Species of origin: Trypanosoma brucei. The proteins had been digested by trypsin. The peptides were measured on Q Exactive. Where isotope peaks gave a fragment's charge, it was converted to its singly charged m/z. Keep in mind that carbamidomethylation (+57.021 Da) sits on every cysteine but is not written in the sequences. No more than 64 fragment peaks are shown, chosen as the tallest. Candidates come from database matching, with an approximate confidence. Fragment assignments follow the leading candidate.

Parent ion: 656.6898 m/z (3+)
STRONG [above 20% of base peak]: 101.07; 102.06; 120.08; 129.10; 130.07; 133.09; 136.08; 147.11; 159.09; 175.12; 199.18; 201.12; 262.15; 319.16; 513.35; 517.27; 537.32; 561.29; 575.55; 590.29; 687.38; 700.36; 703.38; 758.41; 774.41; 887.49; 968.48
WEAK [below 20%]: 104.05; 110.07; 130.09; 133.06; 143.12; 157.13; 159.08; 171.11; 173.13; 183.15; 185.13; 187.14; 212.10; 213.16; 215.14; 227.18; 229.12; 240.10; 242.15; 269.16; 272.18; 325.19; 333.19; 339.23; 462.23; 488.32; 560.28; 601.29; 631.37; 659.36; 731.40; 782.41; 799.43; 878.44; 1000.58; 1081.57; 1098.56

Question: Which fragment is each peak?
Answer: y1 +R = 175.12; y3 +AS = 333.19; y4 +E = 462.23; y5 +Q = 590.29; y6 +L = 703.38; y7 +A = 774.41; y8 +L = 887.49; y9 +L = 1000.58; b8 = 782.41; b9 +W = 968.48; b10 +L = 1081.57; Imm-Q = 101.07; Imm-E = 102.06; Imm-W = 159.09

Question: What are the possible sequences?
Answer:
1) GGKPAEELWLLALQEASR [99%]

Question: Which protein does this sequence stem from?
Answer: Protein kinase, putative (Tb10.70.5760, Q38C39), residues 653 to 670.

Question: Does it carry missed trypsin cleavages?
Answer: No, none.

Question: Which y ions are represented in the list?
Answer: y1, y3, y4, y5, y6, y7, y8 and y9.

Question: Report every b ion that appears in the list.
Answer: b8, b9 and b10.